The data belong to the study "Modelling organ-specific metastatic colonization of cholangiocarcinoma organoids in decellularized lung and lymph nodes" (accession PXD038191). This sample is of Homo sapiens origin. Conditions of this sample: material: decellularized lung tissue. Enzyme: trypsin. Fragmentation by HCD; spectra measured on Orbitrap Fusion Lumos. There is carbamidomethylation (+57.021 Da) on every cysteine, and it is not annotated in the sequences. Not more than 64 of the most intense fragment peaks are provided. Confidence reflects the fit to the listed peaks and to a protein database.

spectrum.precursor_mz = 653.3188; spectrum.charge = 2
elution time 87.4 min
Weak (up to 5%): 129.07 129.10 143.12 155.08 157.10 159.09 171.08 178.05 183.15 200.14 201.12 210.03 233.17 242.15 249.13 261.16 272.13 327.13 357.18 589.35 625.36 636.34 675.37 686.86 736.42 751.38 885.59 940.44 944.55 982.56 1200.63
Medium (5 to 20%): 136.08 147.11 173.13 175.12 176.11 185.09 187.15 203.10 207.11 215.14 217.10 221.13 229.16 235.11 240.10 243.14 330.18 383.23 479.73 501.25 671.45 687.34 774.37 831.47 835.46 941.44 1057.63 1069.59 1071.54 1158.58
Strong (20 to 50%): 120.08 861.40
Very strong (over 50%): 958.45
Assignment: FSLPSSWYYR (prob. 0.99)
Mods: none
Explained intensity: 57%
Bonds covered: 6 of 9
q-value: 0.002
Precursor neutral mass: 1304.623 Da
Stretches of unproven order: F1-S2, S6-W7
What each peak is: 958.45: y7, 120.08: immonium F, 861.40: y6, 479.73: y7++, 774.37: y5, 235.11: b2, 217.10: b2-H2O, 207.11: a2, 173.13: internal-SL-CO, 175.12: y1, 1071.54: y8, 330.18: b3-H2O, 185.09: internal-PS, 136.08: immonium Y, 501.25: y3, 157.10: internal-PS-CO, 201.12: internal-SL, 940.44: y7-H2O, 159.09: immonium W, 272.13: internal-PSS